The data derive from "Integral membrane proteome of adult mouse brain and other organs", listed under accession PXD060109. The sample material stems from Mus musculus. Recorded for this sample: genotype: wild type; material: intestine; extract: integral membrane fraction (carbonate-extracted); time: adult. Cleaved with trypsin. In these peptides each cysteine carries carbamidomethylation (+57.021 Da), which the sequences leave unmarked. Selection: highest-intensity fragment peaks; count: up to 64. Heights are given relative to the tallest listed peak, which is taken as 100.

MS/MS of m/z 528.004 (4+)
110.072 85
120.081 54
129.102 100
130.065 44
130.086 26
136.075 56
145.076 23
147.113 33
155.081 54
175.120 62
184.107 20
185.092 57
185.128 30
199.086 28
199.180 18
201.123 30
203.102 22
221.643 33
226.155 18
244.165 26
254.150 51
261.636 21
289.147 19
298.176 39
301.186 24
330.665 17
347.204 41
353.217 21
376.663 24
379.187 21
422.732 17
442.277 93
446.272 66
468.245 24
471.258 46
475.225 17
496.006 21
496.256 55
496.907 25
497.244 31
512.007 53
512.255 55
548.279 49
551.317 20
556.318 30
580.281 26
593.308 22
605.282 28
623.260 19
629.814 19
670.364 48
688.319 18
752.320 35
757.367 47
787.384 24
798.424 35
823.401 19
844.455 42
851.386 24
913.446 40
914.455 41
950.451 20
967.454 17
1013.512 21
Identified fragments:
- y1 +R, 175.12
- y3 +TA, 347.20
- y4 +V, 446.27
- y5 +M[+15.9949], 593.31
- y7 +GH, 787.38
- y10^2 +KED, 580.28
- y11^2 +V, 629.81
- b4, 605.28
- b5 +M[+15.9949], 752.32
- b5^2, 376.66
- b6 +V, 851.39
- b7 +V, 950.45
- y9-64, 967.45
- y10-64^2, 548.28
- b5-64, 688.32
- prec-64^4, 512.01
- Imm-H, 110.07
- Imm-F, 120.08
- prec-64^4 iso1, 512.26
Peptide call: DRFWM[+15.9949]VVKEDGHM[+15.9949]VTAR
Reliability: 0.99
Next best: nothing close
PTMs: oxidation on M5 and oxidation on M13
Molecular formula: C91H141N27O27S2
Theoretical neutral mass: 2107.9932 Da
Matched intensity: 32%
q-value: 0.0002
Protein: Mitochondrial amidoxime reducing component 2 (Mtarc2, Q922Q1)
Species: Mus musculus
Neutral mass: 2107.987 Da
Probable co-eluting peptide: TTLPGVVDGANNPGIR [z=3] - b2 203.10, y4 442.28, y5 556.32, y6 670.36, y8 798.42, y9 913.45